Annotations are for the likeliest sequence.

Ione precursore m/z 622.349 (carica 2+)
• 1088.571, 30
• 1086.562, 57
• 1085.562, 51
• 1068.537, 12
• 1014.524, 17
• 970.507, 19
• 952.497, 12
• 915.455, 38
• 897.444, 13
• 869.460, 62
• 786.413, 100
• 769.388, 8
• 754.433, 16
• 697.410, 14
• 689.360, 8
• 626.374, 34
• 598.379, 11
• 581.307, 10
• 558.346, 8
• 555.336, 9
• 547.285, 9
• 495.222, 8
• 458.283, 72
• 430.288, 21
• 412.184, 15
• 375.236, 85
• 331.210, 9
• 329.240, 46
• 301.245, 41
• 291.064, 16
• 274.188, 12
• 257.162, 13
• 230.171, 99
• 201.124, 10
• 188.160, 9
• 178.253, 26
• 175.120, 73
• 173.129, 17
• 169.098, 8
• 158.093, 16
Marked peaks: 158.093 = y1-17, 169.098 = internal-PA, 173.129 = internal-TV-28, 175.120 = y1, 201.124 = internal-TV, 230.171 = intact tag, 257.162 = y2-17, 274.188 = y2, 301.245 = a1, 329.240 = b1, 375.236 = y3, 412.184 = internal-PAAGD, 430.288 = a2, 458.283 = b2, 547.285 = y5, 555.336 = b3, 598.379 = a4, 626.374 = b4, 689.360 = y7, 697.410 = b5, 754.433 = b6, 769.388 = y8-17, 786.413 = y8, 869.460 = b7, 897.444 = y9-18, 915.455 = y9, 952.497 = b8-18, 970.507 = b8
Likeliest peptide: [TMT6plex]-VQ[Deamidated]PAAGDTVR (secure)
Mods: a TMT 6/10/11-plex tag on the N-terminus and deamidation on Q2
Calculated mass: 1242.6771 Da
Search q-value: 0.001
Taxon: Desulfitobacterium hafniense

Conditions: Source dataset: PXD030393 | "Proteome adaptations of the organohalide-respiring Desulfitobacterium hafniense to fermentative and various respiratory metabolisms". Species sampled: Desulfitobacterium hafniense DCB-2. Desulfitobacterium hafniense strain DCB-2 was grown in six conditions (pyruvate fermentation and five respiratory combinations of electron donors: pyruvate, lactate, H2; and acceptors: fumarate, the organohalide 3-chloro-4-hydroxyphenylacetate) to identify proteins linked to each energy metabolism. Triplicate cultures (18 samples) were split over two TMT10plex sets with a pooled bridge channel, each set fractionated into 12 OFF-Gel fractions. Conditions of this sample: strain: DCB-2; material: cells; extract: OFF-Gel peptide fraction; fraction: 01. Protease for the digest: trypsin. Recorded with HCD fragmentation (instrument: Orbitrap Fusion Lumos).